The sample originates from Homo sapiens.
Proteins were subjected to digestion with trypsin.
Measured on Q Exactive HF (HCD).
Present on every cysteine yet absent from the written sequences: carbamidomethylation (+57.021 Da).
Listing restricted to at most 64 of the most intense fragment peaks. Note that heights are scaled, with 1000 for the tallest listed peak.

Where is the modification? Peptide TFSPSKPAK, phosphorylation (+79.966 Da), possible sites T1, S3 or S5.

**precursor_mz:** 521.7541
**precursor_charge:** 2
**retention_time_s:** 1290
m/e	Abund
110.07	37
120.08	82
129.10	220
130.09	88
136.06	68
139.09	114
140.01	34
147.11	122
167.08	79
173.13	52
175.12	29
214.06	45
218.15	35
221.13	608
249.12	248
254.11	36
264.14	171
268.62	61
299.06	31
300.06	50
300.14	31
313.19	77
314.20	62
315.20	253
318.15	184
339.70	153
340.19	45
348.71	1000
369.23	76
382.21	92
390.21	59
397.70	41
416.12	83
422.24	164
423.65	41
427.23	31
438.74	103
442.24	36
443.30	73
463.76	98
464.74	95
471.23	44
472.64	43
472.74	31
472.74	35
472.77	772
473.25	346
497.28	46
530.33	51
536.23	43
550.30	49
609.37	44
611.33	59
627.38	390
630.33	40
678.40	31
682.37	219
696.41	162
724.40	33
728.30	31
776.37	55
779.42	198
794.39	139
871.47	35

Modified at S3: TFS[Phospho]PSKPAK. b2 at 249.12, y8(2+) at 471.23 and y7 at 794.39 can be explained by S3 but not by T1. Ion(s) y6(2+) at 314.20, b3 at 416.12 and y6 at 627.38: match for S3, no match for S5.

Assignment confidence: near certain
Ion assignments:
mz,ion
120.08,imm F
129.10,y1-18
130.09,y1-17
147.11,y1
218.15,y2
221.13,a2
249.12,b2
313.19,int PSK
314.20,y6(2+)
315.20,y3
318.15,b3-98
348.71,y7-98(2+)
397.70,y7(2+)
416.12,b3
422.24,y8-98(2+)
443.30,y4
471.23,y8(2+)
472.77,p-98(2+)
530.33,y5
609.37,y6-18
627.38,y6
630.33,b6-98
696.41,y7-98
728.30,b6
776.37,y7-18
794.39,y7